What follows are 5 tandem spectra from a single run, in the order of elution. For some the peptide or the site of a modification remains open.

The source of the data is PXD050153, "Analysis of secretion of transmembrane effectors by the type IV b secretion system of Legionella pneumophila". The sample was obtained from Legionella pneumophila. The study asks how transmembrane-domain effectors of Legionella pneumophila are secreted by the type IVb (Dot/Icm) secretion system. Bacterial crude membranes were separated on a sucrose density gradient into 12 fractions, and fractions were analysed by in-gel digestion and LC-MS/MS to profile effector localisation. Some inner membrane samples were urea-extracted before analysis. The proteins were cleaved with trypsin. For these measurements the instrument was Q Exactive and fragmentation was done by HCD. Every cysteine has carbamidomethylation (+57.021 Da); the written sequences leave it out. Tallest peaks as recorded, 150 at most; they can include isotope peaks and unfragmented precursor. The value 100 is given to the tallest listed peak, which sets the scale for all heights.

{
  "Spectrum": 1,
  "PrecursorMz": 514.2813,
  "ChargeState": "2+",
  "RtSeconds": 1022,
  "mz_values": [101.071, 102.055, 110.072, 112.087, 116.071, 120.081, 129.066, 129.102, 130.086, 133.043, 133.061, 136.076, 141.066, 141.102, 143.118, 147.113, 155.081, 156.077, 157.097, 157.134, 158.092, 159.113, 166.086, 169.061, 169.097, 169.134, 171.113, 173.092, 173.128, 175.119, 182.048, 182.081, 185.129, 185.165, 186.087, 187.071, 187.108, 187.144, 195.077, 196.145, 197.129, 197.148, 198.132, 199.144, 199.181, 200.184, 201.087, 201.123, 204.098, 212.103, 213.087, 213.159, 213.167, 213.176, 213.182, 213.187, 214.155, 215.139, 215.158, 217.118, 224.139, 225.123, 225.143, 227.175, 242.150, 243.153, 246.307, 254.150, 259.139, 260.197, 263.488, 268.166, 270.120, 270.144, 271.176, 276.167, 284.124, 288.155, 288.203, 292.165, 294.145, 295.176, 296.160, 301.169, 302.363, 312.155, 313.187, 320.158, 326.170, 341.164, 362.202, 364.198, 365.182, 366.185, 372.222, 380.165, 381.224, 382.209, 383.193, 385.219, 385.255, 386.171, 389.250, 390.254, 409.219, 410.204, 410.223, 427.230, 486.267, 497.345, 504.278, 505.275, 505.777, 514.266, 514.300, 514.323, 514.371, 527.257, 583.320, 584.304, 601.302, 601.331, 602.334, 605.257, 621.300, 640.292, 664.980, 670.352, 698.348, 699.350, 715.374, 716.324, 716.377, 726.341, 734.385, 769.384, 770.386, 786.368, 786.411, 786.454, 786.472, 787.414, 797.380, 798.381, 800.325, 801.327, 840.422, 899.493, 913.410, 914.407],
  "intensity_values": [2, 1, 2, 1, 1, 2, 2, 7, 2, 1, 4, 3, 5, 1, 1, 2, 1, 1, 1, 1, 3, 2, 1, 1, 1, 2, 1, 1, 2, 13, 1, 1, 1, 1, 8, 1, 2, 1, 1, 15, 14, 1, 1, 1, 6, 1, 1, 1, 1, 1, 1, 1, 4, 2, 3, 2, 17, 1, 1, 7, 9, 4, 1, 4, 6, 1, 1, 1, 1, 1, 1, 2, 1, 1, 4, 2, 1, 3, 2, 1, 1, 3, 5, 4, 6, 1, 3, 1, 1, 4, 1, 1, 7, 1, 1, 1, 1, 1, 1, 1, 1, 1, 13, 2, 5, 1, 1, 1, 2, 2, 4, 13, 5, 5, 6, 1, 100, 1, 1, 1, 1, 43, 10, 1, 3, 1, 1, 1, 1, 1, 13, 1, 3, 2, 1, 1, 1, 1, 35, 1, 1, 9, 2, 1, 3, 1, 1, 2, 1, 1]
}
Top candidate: QLANPDLTR (confidence 99%)
Precursor mass error: +2.2 ppm
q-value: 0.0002
Ion assignments:
- a1, 101.071
- imm R-NH3, 112.087
- internal-LA-CO, 157.134
- y1-NH3, 158.092
- y1, 175.119
- internal-LA, 185.129
- internal-AN, 186.087
- internal-LT-CO, 187.144
- internal-LT-H2O, 197.129
- internal-LT-H2O 13C, 198.132
- internal-NP, 212.103
- internal-PD, 213.087
- a2, 214.155
- internal-LT, 215.139
- a2 13C, 215.158
- b2-H2O, 224.139
- b2-NH3, 225.123
- b2-H2O 13C, 225.143
- b2, 242.150
- b2 13C, 243.153
- y2-NH3, 259.139
- y2, 276.167
- y5-H2O++, 292.165
- b3-H2O, 295.176
- b3-NH3, 296.160
- y5++, 301.169
- b3, 313.187
- internal-PDL, 326.170
- y3-NH3, 372.222
- y3, 389.250
- y3 13C, 390.254
- b4-H2O, 409.219
- b4-NH3, 410.204
- b4-H2O 13C, 410.223
- b4, 427.230
- y4-H2O, 486.267
- y4, 504.278
- parent-H2O++, 505.275
- parent-H2O++ 13C, 505.777
- y5-H2O, 583.320
- y5-NH3, 584.304
- y5, 601.331
- y5 13C, 602.334
- b6-H2O, 621.300
- y6-NH3, 698.348
- y6-NH3 13C, 699.350
- y6, 715.374
- y6 13C, 716.377
- b7-H2O, 734.385
- y7-NH3, 769.384
- y7-NH3 13C, 770.386
- y7, 786.411
- y7 13C, 787.414
- y8, 899.493

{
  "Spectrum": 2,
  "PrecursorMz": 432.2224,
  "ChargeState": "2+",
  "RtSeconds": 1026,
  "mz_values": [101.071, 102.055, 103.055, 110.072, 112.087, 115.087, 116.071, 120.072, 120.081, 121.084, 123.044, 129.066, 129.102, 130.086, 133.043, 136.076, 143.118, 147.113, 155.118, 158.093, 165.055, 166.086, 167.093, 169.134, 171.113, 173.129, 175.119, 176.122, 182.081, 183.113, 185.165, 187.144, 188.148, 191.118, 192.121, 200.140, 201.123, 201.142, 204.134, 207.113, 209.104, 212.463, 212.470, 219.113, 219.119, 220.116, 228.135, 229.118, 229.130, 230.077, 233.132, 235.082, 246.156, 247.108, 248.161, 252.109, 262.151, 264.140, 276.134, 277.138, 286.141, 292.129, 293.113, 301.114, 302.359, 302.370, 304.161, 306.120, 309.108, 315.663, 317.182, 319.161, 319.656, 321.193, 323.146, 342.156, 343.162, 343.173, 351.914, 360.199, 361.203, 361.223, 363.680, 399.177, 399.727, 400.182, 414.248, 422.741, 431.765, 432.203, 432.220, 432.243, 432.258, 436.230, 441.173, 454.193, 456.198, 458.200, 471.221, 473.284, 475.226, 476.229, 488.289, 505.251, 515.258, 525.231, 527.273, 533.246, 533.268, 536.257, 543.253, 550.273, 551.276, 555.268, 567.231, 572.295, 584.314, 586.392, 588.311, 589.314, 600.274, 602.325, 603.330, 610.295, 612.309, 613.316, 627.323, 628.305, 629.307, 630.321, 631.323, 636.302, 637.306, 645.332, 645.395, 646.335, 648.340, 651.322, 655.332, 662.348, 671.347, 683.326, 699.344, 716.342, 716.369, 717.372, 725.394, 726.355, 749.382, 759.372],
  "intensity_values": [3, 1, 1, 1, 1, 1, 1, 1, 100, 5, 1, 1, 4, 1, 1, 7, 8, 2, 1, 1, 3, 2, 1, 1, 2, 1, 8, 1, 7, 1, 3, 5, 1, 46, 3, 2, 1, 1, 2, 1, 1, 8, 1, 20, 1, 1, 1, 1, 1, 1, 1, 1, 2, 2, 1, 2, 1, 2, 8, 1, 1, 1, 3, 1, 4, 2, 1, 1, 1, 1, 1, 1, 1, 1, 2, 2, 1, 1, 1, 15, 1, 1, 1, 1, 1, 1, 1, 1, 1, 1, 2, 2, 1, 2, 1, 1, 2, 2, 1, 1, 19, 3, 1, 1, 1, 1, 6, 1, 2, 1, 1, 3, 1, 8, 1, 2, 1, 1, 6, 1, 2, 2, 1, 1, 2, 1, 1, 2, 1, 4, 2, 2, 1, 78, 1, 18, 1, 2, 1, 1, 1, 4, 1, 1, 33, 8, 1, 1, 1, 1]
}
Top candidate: FAGIDNAR (confidence 99%)
Precursor mass error: +0.6 ppm
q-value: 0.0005
Source protein: 3-hydroxyacyl-[acyl-carrier-protein] dehydratase FabZ (fabZ, Q5ZY62)
Ion assignments:
- internal-AG-CO, 101.071
- imm R-NH3, 112.087
- imm F, 120.081
- imm F 13C, 121.084
- internal-AG, 129.066
- internal-GI-CO, 143.118
- y1-NH3, 158.093
- internal-GI, 171.113
- y1, 175.119
- y1 13C, 176.122
- a2, 191.118
- a2 13C, 192.121
- internal-ID-CO, 201.123
- b2, 219.113
- b2 13C, 220.116
- internal-ID, 229.118
- y2-NH3, 229.130
- internal-DN, 230.077
- y2, 246.156
- b3, 276.134
- b3 13C, 277.138
- internal-GID, 286.141
- internal-DNA, 301.114
- internal-IDN, 343.162
- y3-NH3, 343.173
- y3, 360.199
- y3 13C, 361.203
- internal-GIDN, 400.182
- parent++, 432.220
- y4-NH3, 458.200
- y4, 475.226
- y4 13C, 476.229
- y5, 588.311
- y5 13C, 589.314
- b6-H2O, 600.274
- y6-H2O, 627.323
- y6-NH3, 628.305
- y6-NH3 13C, 629.307
- y6, 645.332
- y6 13C, 646.335
- y7-NH3, 699.344
- y7, 716.369
- y7 13C, 717.372

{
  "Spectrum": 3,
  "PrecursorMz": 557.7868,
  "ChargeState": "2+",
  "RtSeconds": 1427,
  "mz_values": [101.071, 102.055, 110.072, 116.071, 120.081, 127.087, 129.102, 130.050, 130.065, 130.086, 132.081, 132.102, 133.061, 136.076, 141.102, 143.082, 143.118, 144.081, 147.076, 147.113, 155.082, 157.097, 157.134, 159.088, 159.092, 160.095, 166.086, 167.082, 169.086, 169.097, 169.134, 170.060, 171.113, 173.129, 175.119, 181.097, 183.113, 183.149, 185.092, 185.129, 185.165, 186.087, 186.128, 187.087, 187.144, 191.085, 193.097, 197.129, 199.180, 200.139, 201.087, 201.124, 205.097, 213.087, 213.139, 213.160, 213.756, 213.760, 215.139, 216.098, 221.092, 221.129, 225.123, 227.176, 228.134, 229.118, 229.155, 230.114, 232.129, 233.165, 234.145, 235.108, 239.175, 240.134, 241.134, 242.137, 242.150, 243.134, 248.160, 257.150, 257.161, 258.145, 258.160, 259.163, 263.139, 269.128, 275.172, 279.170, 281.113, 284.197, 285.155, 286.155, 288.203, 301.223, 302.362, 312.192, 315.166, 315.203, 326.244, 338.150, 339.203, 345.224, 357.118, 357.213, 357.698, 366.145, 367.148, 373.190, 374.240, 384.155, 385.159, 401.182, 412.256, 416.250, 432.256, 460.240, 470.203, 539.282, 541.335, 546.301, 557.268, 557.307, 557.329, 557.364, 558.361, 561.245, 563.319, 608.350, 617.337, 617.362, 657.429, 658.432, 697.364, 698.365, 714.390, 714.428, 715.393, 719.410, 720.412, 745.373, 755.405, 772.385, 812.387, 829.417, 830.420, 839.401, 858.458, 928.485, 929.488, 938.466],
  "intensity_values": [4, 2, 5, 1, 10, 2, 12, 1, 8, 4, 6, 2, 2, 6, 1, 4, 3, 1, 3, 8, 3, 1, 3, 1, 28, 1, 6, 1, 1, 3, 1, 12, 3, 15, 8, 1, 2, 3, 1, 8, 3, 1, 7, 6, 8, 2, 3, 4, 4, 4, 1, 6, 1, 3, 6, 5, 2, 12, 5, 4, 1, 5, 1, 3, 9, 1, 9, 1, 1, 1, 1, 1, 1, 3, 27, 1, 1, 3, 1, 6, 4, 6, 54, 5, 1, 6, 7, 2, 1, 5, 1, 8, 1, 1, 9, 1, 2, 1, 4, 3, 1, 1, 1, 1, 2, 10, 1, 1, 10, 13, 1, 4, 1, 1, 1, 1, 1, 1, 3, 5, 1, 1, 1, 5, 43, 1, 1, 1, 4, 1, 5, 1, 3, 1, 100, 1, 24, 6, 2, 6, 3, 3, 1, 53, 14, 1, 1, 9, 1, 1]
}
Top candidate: WVDPANSGIR (confidence 99%)
Precursor mass error: +2.1 ppm
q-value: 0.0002
Ion assignments:
- internal-PA-CO, 141.102
- internal-GI-CO, 143.118
- imm W, 159.092
- imm W 13C, 160.095
- internal-PA, 169.097
- internal-GI, 171.113
- y1, 175.119
- internal-DP-CO, 185.092
- internal-AN, 186.087
- internal-DP, 213.087
- internal-SGI-H2O, 240.134
- internal-SGI, 258.145
- a2, 258.160
- a2 13C, 259.163
- b2, 286.155
- y2, 288.203
- y3, 345.224
- y7++, 357.698
- a3, 373.190
- b3, 401.182
- y4, 432.256
- y5, 546.301
- y6, 617.337
- y7-NH3, 697.364
- y7-NH3 13C, 698.365
- y7, 714.390
- y7 13C, 715.393
- y8-NH3, 812.387
- y8, 829.417
- y8 13C, 830.420
- y9, 928.485
- y9 13C, 929.488

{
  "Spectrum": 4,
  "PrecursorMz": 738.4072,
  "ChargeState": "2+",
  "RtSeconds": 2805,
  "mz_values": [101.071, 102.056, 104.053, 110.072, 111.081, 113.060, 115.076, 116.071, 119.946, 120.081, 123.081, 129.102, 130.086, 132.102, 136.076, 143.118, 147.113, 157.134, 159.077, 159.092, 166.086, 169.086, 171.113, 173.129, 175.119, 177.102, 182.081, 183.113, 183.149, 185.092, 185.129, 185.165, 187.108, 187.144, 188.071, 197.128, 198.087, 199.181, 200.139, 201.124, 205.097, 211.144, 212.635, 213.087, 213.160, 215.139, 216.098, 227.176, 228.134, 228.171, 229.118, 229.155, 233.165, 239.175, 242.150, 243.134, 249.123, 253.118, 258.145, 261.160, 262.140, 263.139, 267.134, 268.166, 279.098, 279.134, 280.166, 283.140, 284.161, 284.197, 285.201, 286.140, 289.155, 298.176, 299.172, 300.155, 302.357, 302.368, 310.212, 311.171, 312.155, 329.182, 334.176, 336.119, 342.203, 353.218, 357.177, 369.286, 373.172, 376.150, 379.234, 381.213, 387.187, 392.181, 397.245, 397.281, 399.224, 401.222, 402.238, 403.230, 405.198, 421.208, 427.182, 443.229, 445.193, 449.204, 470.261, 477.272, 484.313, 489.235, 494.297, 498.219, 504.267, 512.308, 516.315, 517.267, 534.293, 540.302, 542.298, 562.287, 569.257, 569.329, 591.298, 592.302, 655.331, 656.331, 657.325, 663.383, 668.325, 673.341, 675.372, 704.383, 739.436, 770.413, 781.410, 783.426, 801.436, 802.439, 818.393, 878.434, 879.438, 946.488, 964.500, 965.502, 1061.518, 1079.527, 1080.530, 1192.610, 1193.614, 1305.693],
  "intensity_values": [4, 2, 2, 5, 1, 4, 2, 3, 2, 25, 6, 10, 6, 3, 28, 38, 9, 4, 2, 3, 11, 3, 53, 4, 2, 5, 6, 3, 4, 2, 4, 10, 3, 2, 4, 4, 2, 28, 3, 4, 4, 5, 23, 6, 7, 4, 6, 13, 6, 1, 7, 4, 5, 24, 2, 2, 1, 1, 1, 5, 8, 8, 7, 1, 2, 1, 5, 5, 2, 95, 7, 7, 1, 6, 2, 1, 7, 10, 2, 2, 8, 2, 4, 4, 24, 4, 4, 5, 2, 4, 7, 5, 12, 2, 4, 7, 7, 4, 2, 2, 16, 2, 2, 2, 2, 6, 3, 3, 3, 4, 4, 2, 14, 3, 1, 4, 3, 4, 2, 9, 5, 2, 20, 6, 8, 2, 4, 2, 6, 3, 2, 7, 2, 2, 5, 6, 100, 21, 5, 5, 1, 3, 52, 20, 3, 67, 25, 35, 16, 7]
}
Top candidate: GLLLDYPLSVE[Methyl]DK (confidence 90%)
Precursor mass error: +5.4 ppm
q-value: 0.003
Source protein: Membrane protein insertase YidC (yidC, Q5ZR81)
Ion assignments:
- y1-H2O, 129.102
- y1-NH3, 130.086
- imm Y, 136.076
- a2, 143.118
- y1, 147.113
- b2, 171.113
- internal-LS-CO, 173.129
- internal-LS-H2O, 183.113
- internal-PL-CO, 183.149
- internal-SV, 187.108
- internal-LL-CO, 199.181
- internal-LS, 201.124
- internal-PL, 211.144
- internal-VE[Methyl]-CO, 215.139
- internal-LL, 227.176
- internal-LD, 229.118
- internal-VE[Methyl], 243.134
- y2, 262.140
- internal-DY, 279.098
- internal-PLS-H2O, 280.166
- b3, 284.197
- b3 13C, 285.201
- internal-PLS, 298.176
- internal-LLD, 342.203
- a4, 369.286
- internal-DYP, 376.150
- y3-H2O, 387.187
- internal-LDY, 392.181
- internal-PLSV, 397.245
- b4, 397.281
- y7++, 401.222
- y3, 405.198
- internal-SVE[Methyl]D, 445.193
- a5, 484.313
- internal-LDYP, 489.235
- b5-H2O, 494.297
- y4, 504.267
- b5, 512.308
- internal-PLSVE[Methyl], 540.302
- y5, 591.298
- y5 13C, 592.302
- internal-PLSVE[Methyl]D, 655.331
- internal-PLSVE[Methyl]D 13C, 656.331
- b6, 675.372
- y6, 704.383
- y7-H2O, 783.426
- y7, 801.436
- y7 13C, 802.439
- y8-H2O, 946.488
- y8, 964.500
- y8 13C, 965.502
- y9-H2O, 1061.518
- y9, 1079.527
- y9 13C, 1080.530
- y10, 1192.610
- y10 13C, 1193.614
- y11, 1305.693

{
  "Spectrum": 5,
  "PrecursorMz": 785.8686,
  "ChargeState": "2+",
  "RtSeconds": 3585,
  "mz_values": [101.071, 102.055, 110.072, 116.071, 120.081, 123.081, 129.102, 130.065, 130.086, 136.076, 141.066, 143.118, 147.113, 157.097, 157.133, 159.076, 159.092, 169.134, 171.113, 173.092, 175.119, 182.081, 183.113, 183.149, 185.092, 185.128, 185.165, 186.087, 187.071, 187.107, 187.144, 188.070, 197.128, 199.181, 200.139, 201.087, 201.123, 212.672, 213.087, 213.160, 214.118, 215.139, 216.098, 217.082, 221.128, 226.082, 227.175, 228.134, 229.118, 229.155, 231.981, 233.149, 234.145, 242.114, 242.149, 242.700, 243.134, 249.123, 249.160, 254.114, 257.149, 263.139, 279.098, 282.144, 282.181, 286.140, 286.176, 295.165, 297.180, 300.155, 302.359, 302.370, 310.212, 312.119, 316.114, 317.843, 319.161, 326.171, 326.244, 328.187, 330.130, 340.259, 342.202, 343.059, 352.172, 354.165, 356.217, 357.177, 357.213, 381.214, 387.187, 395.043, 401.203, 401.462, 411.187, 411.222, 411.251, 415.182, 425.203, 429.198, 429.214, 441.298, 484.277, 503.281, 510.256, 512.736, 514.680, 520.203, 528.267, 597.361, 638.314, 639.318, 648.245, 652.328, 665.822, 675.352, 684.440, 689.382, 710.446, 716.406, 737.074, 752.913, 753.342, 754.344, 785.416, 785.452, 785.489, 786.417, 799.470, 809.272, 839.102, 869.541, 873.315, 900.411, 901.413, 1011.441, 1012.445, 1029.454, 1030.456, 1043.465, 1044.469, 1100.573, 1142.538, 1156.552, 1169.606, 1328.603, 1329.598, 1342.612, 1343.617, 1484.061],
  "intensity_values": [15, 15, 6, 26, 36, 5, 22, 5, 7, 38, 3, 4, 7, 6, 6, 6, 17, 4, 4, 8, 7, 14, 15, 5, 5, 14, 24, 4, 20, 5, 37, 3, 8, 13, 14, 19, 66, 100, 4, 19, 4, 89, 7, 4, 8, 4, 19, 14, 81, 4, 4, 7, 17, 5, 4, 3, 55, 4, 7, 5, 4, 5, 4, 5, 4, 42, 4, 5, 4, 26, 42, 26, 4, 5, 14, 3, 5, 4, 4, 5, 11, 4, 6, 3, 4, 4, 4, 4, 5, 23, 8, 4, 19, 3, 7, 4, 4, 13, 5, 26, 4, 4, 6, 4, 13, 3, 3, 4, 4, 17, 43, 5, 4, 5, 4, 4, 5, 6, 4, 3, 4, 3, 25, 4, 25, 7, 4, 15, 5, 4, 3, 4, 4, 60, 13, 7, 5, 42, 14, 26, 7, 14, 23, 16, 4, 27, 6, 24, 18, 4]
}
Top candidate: VE[Methyl]GEIEFDGAEFSK (confidence 65%); alternatively VEGE[Methyl]IEFDGAEFSK (confidence 20%); alternatively other (confidence 15%)
These differ only in where the modification sits.
Ion assignments for the leading candidate:
- imm E, 102.055
- imm F, 120.081
- y1-H2O, 129.102
- y1-NH3, 130.086
- y1, 147.113
- a2, 215.139
- y2, 234.145
- b2, 243.134
- b3-H2O, 282.144
- b3, 300.155
- internal-E[Methyl]GE-H2O, 312.119
- internal-E[Methyl]GE, 330.130
- y3, 381.214
- a4, 401.203
- b4-H2O, 411.187
- b4, 429.198
- y4, 510.256
- y6, 638.314
- y6 13C, 639.318
- y7, 753.342
- y7 13C, 754.344
- y8, 900.411
- y8 13C, 901.413
- y9-H2O, 1011.441
- y9-H2O 13C, 1012.445
- y9, 1029.454
- y9 13C, 1030.456
- b10-H2O, 1043.465
- b10-H2O 13C, 1044.469
- y10, 1142.538
- y12, 1328.603
- y12 13C, 1329.598